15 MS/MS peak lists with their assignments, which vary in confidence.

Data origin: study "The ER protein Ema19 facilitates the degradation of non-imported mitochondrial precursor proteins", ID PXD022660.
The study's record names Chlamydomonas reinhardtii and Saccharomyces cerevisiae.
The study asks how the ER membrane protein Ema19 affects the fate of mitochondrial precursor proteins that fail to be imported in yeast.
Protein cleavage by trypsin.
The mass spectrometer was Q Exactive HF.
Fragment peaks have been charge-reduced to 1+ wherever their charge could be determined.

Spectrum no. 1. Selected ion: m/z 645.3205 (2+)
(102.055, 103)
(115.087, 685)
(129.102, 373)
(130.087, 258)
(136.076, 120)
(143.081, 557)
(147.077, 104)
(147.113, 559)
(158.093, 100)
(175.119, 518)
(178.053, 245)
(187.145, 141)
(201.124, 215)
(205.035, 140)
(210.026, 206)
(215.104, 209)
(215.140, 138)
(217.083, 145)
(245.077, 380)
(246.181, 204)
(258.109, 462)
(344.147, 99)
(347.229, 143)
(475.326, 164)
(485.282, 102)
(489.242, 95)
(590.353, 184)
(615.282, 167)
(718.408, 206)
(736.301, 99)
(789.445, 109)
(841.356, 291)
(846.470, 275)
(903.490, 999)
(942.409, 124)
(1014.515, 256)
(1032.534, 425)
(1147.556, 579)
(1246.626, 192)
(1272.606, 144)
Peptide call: (+43.01)-VDEGGAQDKTVK, probable, 85%
Chemical formula: C52H88N16O22
Calculated mass: 1288.6259 Da
Precursor mass error: +0.4 ppm
Bonds covered: 11 of 11
Stretches of unproven order: none
Fragment annotation: 102.06 is imm E, 115.09 is a(1), 129.10 is y(1)-H2O, 130.09 is y(1)-NH3, 143.08 is b(1), 147.11 is y(1), 201.12 is int TV, 217.08 is int DE-CO, 245.08 is int DE, 246.18 is y(2), 258.11 is b(2), 347.23 is y(3), 475.33 is y(4), 590.35 is y(5), 718.41 is y(6), 789.45 is y(7), 846.47 is y(8), 903.49 is y(9), 1014.52 is y(10)-H2O, 1032.53 is y(10), 1147.56 is y(11)

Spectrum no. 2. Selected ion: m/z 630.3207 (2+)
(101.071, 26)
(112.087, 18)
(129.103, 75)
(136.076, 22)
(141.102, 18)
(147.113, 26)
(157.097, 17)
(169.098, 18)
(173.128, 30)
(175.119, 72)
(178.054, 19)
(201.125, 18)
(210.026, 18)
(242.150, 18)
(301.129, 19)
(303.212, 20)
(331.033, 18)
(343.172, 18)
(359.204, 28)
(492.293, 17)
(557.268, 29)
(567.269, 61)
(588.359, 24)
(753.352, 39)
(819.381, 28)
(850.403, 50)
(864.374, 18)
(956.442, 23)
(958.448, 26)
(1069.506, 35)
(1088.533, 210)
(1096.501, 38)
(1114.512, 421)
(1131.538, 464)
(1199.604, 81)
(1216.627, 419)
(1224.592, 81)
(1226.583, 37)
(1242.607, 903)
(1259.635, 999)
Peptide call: (+43.01)-LQEEERERK, uncertain, 40%
Fragment annotation: 101.07 is imm Q, 112.09 is imm R-NH3, 129.10 is a(1), 147.11 is y(1), 157.10 is b(1), 303.21 is y(2), 359.20 is y(5)++, 557.27 is b(8)++, 588.36 is y(4), 1096.50 is b(8)-NH3, 1259.64 is p

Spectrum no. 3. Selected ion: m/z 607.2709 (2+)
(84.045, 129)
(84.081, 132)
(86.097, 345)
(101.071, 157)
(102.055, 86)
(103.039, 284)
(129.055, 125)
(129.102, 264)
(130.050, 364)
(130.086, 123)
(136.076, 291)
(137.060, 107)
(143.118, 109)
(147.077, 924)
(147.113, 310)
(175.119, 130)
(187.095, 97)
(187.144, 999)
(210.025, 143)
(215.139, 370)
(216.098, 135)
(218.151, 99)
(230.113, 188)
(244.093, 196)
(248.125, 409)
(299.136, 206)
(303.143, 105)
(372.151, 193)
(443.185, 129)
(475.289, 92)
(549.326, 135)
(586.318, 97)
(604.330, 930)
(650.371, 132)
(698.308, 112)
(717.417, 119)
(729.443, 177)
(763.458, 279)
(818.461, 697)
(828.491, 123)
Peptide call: NEQASSVYSTQ, secure, 99%
Chemical formula: C49H76N14O22
Calculated mass: 1212.5259 Da
Precursor mass error: +1.1 ppm
Bonds covered: 5 of 10
Protein: ATP-dependent 6-phosphofructokinase subunit alpha (PFK1, P16861)
Stretches of unproven order: N1-E2, S5-S9
Fragment annotation: 84.05 is imm E-H2O, 101.07 is imm Q, 102.06 is imm E, 130.05 is y(1)-NH3, 136.08 is imm Y, 147.08 is y(1), 216.10 is a(2), 230.11 is y(2)-H2O, 244.09 is b(2), 248.13 is y(2), 372.15 is b(3), 443.19 is b(4), 698.31 is b(7)-H2O

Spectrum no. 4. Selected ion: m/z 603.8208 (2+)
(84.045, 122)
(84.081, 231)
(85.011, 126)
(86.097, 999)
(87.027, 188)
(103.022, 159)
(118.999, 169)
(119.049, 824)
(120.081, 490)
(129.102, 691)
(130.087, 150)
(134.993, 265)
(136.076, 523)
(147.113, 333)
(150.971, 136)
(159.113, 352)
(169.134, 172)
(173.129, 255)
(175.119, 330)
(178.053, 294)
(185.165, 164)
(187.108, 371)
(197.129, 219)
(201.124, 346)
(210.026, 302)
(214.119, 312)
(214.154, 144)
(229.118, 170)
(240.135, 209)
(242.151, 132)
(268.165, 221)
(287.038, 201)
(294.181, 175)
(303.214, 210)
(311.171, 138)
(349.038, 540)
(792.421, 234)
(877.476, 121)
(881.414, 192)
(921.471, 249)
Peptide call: VSVEGVNVEKF, favoured, 80%
Fragment annotation: 84.05 is imm E-H2O, 84.08 is imm K-NH3, 120.08 is imm F, 159.11 is a(2), 187.11 is b(2), 268.17 is b(3)-H2O, 294.18 is y(2), 792.42 is y(7), 921.47 is y(8)

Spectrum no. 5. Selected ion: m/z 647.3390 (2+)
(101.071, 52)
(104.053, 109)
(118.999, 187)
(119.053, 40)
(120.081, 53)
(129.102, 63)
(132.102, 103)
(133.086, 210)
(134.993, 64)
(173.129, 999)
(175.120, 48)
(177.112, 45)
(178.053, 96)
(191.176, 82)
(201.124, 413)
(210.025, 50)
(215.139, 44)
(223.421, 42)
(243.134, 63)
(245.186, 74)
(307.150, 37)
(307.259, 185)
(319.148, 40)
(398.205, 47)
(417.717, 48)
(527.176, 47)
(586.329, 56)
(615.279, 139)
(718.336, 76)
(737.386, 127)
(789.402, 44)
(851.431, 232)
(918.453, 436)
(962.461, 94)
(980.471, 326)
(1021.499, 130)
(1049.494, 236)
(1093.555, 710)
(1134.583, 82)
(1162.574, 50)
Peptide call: TVIENPLEMLL + a sodium ion in place of a proton (+21.982 Da) (site open), probable, 90%
Protein: Dihydrolipoyllysine-residue acetyltransferase component of pyruvate dehydrogenase complex, mitochondrial (LAT1, P12695)
Fragment annotation: 104.05 is imm M, 132.10 is y(1), 173.13 is a(2), 201.12 is b(2), 215.14 is int IE-CO, 243.13 is int IE, 245.19 is y(2), 737.39 is y(6), 851.43 is y(7), 918.45 is b(8), 962.46 is y(8)-H2O, 980.47 is y(8), 1021.50 is a(9), 1049.49 is b(9), 1093.56 is y(9), 1134.58 is a(10), 1162.57 is b(10)

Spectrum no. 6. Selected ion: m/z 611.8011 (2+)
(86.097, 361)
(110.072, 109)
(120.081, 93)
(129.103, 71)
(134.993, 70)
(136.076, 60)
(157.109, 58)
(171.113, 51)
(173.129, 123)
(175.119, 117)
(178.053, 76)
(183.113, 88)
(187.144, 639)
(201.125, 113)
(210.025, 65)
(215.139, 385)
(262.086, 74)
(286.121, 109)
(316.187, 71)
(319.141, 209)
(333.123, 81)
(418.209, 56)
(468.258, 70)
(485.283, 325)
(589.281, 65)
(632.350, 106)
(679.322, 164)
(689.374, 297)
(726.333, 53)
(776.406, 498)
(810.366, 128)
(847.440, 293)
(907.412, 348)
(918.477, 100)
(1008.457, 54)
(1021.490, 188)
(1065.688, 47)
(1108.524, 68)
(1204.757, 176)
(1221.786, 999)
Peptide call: TITPMGGFVHY, secure, 99%
Chemical formula: C57H83N13O15S
Calculated mass: 1221.5852 Da
Precursor mass error: +2.0 ppm
Bonds covered: 6 of 10
Protein: Large ribosomal subunit protein uL3 (RPL3, P14126)
Stretches of unproven order: T1-I2, G6-F8, H10-Y11
Fragment annotation: 86.10 is imm L/I, 110.07 is imm H, 120.08 is imm F, 136.08 is imm Y, 187.14 is a(2), 215.14 is b(2), 286.12 is int PMG, 316.19 is b(3), 319.14 is y(2), 418.21 is y(3), 589.28 is int PMGGFV, 679.32 is y(6), 810.37 is y(7), 907.41 is y(8), 1008.46 is y(9)

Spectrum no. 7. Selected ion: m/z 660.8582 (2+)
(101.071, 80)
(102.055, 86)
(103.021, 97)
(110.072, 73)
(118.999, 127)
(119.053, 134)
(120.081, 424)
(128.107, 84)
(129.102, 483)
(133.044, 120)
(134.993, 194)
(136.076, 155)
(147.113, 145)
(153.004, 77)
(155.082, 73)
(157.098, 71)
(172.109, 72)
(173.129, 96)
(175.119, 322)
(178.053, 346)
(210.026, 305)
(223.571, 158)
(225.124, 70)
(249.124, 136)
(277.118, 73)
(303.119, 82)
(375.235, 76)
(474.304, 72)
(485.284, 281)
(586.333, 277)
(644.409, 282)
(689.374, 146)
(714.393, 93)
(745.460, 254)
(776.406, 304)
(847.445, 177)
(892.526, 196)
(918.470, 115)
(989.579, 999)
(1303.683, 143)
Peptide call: (+43.01)-KC(+57.02)PFTGLVSIR, probable, 90%
Chemical formula: C58H97N17O16S
Calculated mass: 1319.7020 Da
Precursor mass error: -0.1 ppm
Bonds covered: 8 of 10
Protein: Small ribosomal subunit protein uS17A (RPS11A, P0CX47)
Stretches of unproven order: G6-L7, S9-I10
Fragment annotation: 120.08 is imm F, 133.04 is imm C(cam), 172.11 is b(1), 175.12 is y(1), 375.24 is y(3), 474.30 is y(4), 644.41 is y(6), 745.46 is y(7), 892.53 is y(8), 989.58 is y(9)

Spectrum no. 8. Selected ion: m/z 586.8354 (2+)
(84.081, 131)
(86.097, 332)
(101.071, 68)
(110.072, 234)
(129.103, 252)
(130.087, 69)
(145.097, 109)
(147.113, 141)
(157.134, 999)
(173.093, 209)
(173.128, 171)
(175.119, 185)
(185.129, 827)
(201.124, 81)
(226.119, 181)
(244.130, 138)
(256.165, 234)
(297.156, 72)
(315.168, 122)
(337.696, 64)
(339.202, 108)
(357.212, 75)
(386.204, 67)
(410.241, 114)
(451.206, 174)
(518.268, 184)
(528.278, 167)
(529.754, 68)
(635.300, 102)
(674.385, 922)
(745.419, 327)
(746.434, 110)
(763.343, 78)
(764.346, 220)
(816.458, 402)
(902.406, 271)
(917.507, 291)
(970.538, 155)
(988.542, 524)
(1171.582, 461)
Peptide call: AIATAAPSNTKK, secure, 99%
Chemical formula: C50H89N15O17
Calculated mass: 1171.6561 Da
Precursor mass error: +0.1 ppm
Bonds covered: 6 of 11
Protein: Actin-related protein 3 (ARP3, P47117)
Stretches of unproven order: A1-I2, P7-K11
Fragment annotation: 84.08 is imm K-NH3, 86.10 is imm L/I, 129.10 is y(1)-H2O, 130.09 is y(1)-NH3, 145.10 is int AT-CO, 147.11 is y(1), 157.13 is a(2), 173.09 is int AT, 185.13 is b(2), 226.12 is int ATA-H2O, 244.13 is int ATA, 256.17 is b(3), 315.17 is int ATAA, 337.70 is y(6)++, 339.20 is b(4)-H2O, 357.21 is b(4), 410.24 is b(5)-H2O, 528.28 is int PSNTK, 674.39 is y(6), 745.42 is y(7), 816.46 is y(8), 917.51 is y(9), 970.54 is y(10)-H2O, 988.54 is y(10)

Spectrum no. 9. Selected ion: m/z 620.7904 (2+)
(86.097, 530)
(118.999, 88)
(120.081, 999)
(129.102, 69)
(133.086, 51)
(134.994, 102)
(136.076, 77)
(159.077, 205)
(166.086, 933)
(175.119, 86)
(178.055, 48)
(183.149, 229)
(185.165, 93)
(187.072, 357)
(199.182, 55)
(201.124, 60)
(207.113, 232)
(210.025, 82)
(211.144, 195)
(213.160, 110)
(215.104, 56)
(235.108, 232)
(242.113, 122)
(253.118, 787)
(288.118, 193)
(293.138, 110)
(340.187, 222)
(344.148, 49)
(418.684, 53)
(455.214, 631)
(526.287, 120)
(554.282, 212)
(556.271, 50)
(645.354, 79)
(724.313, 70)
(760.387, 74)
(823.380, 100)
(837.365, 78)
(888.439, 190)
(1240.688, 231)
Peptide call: DATPIEDVFSF, favoured, 70%
Fragment annotation: 86.10 is imm L/I, 120.08 is imm F, 159.08 is a(2), 166.09 is y(1), 183.15 is int PI-CO, 187.07 is b(2), 211.14 is int PI, 215.10 is int DV, 235.11 is y(2)-H2O, 253.12 is y(2), 288.12 is b(3), 340.19 is int PIE, 344.15 is int EDV, 455.21 is int PIED, 554.28 is int PIEDV, 724.31 is b(7)-H2O, 823.38 is b(8)-H2O

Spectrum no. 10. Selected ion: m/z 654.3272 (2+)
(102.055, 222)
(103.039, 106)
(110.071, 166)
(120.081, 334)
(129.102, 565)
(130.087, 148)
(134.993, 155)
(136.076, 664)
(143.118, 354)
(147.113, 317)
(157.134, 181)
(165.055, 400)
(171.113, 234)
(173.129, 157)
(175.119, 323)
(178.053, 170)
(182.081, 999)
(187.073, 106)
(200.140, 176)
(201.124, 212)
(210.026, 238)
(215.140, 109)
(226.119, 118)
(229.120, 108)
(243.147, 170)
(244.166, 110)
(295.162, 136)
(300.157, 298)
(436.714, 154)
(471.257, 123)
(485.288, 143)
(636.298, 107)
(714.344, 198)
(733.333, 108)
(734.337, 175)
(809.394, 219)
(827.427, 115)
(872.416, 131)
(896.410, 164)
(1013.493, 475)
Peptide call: NKVEENLEGLY, secure, 99%
Chemical formula: C57H90N14O21
Calculated mass: 1306.6405 Da
Precursor mass error: -0.5 ppm
Bonds covered: 6 of 10
Protein: 26S proteasome regulatory subunit 4 homolog (RPT2, P40327)
Stretches of unproven order: N1-K2, V3-E4, E5-N6, E8-G9
Fragment annotation: 102.06 is imm E, 136.08 is imm Y, 182.08 is y(1), 226.12 is b(2)-NH3, 243.15 is b(2), 295.16 is y(2), 300.16 is int LEG, 471.26 is b(4), 714.34 is b(6), 827.43 is b(7), 1013.49 is b(9)

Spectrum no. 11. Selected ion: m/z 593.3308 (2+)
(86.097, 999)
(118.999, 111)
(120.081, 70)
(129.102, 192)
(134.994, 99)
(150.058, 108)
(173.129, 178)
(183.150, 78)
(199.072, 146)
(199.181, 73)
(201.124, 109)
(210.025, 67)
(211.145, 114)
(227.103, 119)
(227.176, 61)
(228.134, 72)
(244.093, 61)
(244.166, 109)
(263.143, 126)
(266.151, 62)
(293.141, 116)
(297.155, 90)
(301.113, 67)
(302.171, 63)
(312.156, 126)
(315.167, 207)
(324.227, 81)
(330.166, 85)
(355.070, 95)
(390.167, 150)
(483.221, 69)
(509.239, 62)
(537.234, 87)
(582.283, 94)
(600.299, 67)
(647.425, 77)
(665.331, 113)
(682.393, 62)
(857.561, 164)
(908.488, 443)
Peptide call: NEGVTVPIILM, probable, 85%
Chemical formula: C53H92N12O16S
Calculated mass: 1184.6475 Da
Precursor mass error: -0.4 ppm
Bonds covered: 5 of 10
Protein: Tryptophan synthase (TRP5, P00931)
Stretches of unproven order: N1-E2, V4-V6, P7-I9
Fragment annotation: 86.10 is imm L/I, 150.06 is y(1), 244.09 is b(2), 263.14 is y(2), 301.11 is b(3), 324.23 is int PII, 483.22 is b(5)-H2O, 582.28 is b(6)-H2O, 600.30 is b(6)

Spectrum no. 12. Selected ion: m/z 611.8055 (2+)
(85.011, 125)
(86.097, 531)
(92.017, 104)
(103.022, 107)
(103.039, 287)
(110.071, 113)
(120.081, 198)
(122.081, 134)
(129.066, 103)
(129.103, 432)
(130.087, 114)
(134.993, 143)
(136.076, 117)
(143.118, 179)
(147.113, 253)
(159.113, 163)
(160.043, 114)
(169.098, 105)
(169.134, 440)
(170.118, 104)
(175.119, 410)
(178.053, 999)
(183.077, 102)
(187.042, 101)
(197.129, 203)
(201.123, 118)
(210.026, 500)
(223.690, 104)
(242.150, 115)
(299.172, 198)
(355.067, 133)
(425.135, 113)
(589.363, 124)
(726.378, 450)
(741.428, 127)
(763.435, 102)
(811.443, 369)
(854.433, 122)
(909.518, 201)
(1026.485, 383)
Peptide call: PVGDQPPDIER, favoured, 75%
Fragment annotation: 86.10 is imm L/I, 169.13 is a(2), 175.12 is y(1), 197.13 is b(2), 726.38 is y(6), 854.43 is y(7), 1026.49 is y(9)

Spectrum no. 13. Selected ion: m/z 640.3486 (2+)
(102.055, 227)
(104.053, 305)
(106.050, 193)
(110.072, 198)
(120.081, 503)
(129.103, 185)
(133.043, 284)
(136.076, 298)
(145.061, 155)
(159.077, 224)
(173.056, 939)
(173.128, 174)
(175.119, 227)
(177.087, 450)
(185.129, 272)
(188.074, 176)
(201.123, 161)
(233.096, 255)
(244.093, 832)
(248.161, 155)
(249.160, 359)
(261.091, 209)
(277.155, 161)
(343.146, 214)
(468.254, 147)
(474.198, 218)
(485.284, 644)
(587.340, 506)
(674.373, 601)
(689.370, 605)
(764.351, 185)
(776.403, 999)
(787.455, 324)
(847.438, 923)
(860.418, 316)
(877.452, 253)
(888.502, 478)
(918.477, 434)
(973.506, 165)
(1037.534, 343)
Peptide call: YLTNTGNLLLAS, probable, 90%
Chemical formula: C57H94N14O19
Calculated mass: 1278.6820 Da
Precursor mass error: +0.5 ppm
Bonds covered: 5 of 11
Protein: Isoleucine--tRNA ligase, cytoplasmic (ILS1, P09436)
Stretches of unproven order: Y1-L2, T3-N7
Fragment annotation: 106.05 is y(1), 136.08 is imm Y, 159.08 is y(2)-H2O, 177.09 is y(2), 249.16 is a(2), 277.16 is b(2), 764.35 is b(7), 860.42 is b(8)-NH3, 877.45 is b(8), 973.51 is b(9)-NH3

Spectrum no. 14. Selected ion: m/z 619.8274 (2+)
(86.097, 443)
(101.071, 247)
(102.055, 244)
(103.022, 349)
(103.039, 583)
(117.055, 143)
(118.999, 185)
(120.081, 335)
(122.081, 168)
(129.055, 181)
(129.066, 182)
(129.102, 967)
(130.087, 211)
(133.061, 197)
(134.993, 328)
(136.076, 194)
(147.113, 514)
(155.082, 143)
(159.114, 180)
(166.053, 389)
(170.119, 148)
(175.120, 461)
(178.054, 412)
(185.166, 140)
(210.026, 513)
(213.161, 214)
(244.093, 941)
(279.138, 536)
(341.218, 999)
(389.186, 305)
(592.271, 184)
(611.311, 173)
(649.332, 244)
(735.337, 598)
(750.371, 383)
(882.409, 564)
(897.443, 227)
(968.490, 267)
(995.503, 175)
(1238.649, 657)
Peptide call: unidentified

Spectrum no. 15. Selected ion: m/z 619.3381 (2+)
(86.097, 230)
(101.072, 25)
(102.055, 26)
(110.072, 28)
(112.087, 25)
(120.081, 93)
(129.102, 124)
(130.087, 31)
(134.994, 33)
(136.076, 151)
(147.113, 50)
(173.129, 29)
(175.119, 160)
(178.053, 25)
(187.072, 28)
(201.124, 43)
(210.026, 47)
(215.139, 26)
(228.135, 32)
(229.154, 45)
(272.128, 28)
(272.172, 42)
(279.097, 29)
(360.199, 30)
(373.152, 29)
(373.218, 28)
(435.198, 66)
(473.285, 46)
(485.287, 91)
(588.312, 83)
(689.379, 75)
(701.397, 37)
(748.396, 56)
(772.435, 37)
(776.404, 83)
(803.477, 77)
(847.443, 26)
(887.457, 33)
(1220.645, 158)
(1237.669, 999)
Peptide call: RYDLTVPFAR, uncertain, 40%
Fragment annotation: 86.10 is imm L/I, 112.09 is imm R-NH3, 120.08 is imm F, 136.08 is imm Y, 175.12 is y(1), 435.20 is b(3), 748.40 is b(6), 803.48 is y(7), 1237.67 is p